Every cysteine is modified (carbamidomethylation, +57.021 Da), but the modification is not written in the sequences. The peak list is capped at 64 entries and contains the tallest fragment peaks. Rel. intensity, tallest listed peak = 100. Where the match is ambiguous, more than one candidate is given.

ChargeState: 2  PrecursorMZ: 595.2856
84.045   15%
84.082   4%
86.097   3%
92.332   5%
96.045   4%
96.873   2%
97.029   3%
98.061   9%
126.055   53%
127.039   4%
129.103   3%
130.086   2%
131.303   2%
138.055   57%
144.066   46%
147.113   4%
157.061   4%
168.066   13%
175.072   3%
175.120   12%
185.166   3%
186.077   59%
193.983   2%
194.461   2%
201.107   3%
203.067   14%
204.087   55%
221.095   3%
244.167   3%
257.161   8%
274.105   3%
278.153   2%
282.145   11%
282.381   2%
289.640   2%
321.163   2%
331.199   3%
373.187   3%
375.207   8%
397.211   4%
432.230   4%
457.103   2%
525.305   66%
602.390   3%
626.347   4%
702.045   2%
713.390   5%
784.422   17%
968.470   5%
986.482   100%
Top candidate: SDASTPPSPK with O-linked sugar of composition HexNAc1 (+203.079 Da) (unlocalised) - fairly high
Ion assignments:
mz,ion
147.11,y1+
244.17,y2+
331.20,y3+
525.31,y5+
626.35,y6+
713.39,y7+
784.42,y8+
203.07,b2+
274.11,b3+
129.10,y1-H2O+
130.09,y1-NH3+
175.07,a2+
138.06,ox HexNAc fragment
144.07,ox HexNAc fragment
168.07,ox HexNAc-2H2O
186.08,ox HexNAc-H2O
204.09,ox HexNAc
986.48,Y0+
282.15,PPS internal
84.08,immonium K-NH3

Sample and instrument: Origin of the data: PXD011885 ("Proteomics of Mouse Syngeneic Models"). Species: Mus musculus. Conditions of this sample: strain: EL4; tumor type: T cell lymphoma; extract: membrane-enriched fraction. Protease for the digest: trypsin. The instrument was Q Exactive, and the fragmentation method was HCD.